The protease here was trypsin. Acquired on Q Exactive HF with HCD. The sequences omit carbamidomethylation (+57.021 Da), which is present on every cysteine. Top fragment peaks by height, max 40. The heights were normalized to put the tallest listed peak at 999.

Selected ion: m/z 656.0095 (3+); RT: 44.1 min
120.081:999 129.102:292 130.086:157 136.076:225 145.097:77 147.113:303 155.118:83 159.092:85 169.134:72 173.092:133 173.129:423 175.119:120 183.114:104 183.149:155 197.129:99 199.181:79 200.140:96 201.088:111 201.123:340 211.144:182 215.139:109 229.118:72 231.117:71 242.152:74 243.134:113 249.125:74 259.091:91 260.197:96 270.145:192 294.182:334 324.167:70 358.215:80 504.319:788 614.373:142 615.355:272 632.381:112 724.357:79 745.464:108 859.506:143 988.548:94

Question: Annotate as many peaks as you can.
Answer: 120.08: imm(F), 129.10: y1-H2O, 130.09: y1-NH3, 145.10: internal-TA-CO, 147.11: y1, 173.09: internal-TA, 173.13: a2, 183.11: b2-H2O, 183.15: internal-PL-CO, 201.09: internal-AE, 201.12: b2, 211.14: internal-PL, 215.14: internal-IE-CO, 242.15: internal-IQ, 243.13: internal-IE, 249.13: internal-FT, 259.09: internal-EE, 270.15: b3-H2O, 294.18: y2, 358.22: internal-PLF, 504.32: y4, 615.36: y5-NH3, 632.38: y5, 745.46: y6, 859.51: y7, 988.55: y8

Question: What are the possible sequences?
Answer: LSSIEEFTAENIQPLFK
Match confidence: very strong
Could also be: none

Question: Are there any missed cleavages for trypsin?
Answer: There are none.

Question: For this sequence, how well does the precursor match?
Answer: The theoretical value, m/z 656.0104, yields a relative error of -1.4 ppm.